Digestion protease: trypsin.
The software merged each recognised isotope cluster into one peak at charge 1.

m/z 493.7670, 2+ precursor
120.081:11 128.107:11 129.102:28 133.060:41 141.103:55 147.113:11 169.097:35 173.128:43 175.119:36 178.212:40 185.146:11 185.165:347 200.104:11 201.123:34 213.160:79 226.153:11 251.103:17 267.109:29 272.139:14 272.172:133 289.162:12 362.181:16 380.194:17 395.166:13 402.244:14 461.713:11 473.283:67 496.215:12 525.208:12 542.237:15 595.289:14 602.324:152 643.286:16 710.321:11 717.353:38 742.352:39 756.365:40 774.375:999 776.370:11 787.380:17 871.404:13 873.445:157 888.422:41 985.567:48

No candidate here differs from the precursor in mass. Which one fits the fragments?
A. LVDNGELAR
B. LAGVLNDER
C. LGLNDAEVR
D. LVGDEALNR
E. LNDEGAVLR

D: LVGDEALNR.

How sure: high
Labelled peaks: y7 = 774.375, a2 = 185.165, y8 = 873.445, y5 = 602.324, b2 = 213.160, y4 = 473.283, y7-H2O = 756.365, y6 = 717.353, y1 = 175.119, y3 = 402.244, y2 = 289.162